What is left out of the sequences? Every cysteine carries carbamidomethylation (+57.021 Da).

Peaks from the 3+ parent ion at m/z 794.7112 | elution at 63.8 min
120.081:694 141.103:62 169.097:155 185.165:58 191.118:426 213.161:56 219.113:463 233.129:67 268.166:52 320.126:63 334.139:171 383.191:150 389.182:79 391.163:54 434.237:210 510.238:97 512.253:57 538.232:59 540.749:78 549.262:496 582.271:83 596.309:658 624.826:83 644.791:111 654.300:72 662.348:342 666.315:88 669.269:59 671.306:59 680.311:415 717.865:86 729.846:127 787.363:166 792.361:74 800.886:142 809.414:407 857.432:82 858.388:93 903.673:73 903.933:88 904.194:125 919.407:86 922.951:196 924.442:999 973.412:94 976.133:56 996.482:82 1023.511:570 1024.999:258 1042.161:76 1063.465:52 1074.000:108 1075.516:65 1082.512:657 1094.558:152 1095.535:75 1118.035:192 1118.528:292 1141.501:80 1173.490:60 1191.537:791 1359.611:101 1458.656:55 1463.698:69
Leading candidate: FADGFMIHSGQPAVDFIDSATR
How sure: firm
Calculated monoisotopic mass: 2381.1110 Da
Mass error: +0.3 ppm
Protein's organism: Schizosaccharomyces pombe
Precursor neutral mass: 2381.112 Da
Labelled peaks: 120.081 immonium F; 141.103 int(PA-CO); 169.097 int(PA); 191.118 a2; 219.113 b2; 268.166 int(PAV); 320.126 int(DGF); 334.139 b3; 383.191 int(PAVD); 391.163 b4; 434.237 y4; 510.238 a5; 512.253 y9^2+; 538.232 b5; 549.262 y5; 596.309 y11^2+; 644.791 b12^2+; 662.348 y6; 669.269 b6; 671.306 b13-H2O^2+; 680.311 b13^2+; 729.846 b14^2+; 787.363 b15^2+; 800.886 y15^2+; 809.414 y7; 857.432 y16^2+; 919.407 b8; 922.951 y17^2+; 924.442 y8; 996.482 y18^2+; 1023.511 y9; 1024.999 y19^2+; 1063.465 b10; 1074.000 y20-NH3^2+; 1082.512 y20^2+; 1094.558 y10; 1118.035 y21^2+; 1118.528 y21^2+ isotope; 1191.537 b11; 1359.611 b13; 1463.698 y14

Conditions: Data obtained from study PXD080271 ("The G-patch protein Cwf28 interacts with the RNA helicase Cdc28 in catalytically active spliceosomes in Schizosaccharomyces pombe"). The origin of the sample is Schizosaccharomyces pombe. Experimental condition: strain: h- cwf28-TAP::KanMX4; genotype: Cwf28 C-terminally TAP-tagged; material: tandem affinity purification eluate from cells; treatment: bait: Cwf28-TAP; medium: YE + 5S, 32 °C; extract: tandem affinity purification, tryptic digest. Digestion enzyme: trypsin. Fragmentation by HCD; spectra measured on LTQ Orbitrap Elite.